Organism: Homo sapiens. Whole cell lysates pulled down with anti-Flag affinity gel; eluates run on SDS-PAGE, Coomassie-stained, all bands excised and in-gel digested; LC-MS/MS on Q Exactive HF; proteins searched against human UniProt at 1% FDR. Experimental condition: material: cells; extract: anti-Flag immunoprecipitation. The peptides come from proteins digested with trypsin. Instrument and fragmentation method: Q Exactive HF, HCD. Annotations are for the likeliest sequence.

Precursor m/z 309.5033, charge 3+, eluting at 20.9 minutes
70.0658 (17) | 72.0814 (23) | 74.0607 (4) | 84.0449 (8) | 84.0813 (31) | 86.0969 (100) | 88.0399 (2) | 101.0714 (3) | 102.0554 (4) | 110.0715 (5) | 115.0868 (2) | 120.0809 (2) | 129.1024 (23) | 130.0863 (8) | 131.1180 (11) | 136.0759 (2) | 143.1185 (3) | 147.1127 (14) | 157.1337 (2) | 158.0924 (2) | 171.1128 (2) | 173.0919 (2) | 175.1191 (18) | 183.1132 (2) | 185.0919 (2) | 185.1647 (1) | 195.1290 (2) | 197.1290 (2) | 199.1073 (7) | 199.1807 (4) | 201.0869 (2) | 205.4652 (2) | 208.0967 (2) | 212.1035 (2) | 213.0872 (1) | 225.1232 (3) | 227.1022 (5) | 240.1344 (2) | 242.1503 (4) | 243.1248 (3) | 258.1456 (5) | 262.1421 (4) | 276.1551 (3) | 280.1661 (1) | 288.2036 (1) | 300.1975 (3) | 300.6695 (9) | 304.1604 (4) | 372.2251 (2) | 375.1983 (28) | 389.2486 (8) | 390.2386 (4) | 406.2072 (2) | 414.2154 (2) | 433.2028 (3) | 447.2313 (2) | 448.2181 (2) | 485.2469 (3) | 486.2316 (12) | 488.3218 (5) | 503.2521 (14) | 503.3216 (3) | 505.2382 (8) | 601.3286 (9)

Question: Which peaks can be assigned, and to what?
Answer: 147.1127 = y1 +K | 74.0607 = y1++ | 389.2486 = y3 +NK | 195.1290 = y3++ | 601.3286 = y5 +PD | 414.2154 = y7++ +PE | 197.1290 = b2 +VP | 129.1024 = y1-H2O | 130.0863 = y1-NH3 | 372.2251 = y3-NH3 | 70.0658 = Imm-P | 72.0814 = Imm-V | 84.0449 = Imm-E-H2O | 84.0813 = Imm-K-NH3 | 88.0399 = Imm-D | 102.0554 = Imm-E

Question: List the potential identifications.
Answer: {"VPEPDNKK": "90%"}

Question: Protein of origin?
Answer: DNA topoisomerase 1 (TOP1, P11387), residues 185 to 192.

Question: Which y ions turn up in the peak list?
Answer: y1, y3, y5 and y7.